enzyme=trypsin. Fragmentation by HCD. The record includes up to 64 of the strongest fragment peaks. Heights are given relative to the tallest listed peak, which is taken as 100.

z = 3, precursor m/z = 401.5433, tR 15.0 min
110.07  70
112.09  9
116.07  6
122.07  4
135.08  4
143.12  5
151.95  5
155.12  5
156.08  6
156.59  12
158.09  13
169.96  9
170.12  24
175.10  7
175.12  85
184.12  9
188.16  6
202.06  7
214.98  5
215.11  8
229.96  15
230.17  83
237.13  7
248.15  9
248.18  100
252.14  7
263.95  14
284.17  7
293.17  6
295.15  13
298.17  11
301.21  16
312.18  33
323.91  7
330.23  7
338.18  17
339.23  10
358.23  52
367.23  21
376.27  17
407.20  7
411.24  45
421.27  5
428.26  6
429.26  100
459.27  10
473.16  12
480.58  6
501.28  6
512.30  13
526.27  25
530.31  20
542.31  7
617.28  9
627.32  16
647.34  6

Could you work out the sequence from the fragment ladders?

The precursor has m/z 401.5433 and charge 3+, which gives a neutral mass of 1201.608 Da.

y series, read from the C-terminus, beginning at water plus a proton (19.018):
y1 175.12: +156.10 = R
y2 312.18: +137.06 = H
y3 411.24: +99.06 = V
y4 526.27: +115.03 = D
y5 627.32: +101.05 = T
The gap from the last y ion to the whole peptide (MH+) is 575.30, which corresponds to unidentified residues

Reading the b ions from the N-terminus, with a proton (1.007) as the start:
b1 301.21: +300.20 = A with the terminal +229.16
b2 358.23: +57.02 = G
b3 429.26: +71.03 = A

Between the cleavages of b 429.26 and y 627.32, by the precursor mass: 147.04 = M(+15.99)

Calculated mass 1201.608 Da; matched peptide [+229.1629]-AGAM[+15.9949]TDVHR.

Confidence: 0.99
Marked peaks: 110.07 = imm(H); 112.09 = imm(R-NH3); 156.59 = y2++; 158.09 = y1-NH3; 175.12 = y1; 230.17 = cleaved tag; 237.13 = int. VH; 295.15 = y2-NH3; 301.21 = b1; 312.18 = y2; 330.23 = a2; 358.23 = b2; 411.24 = y3; 429.26 = b3; 512.30 = b4-CH4SO; 526.27 = y4; 627.32 = y5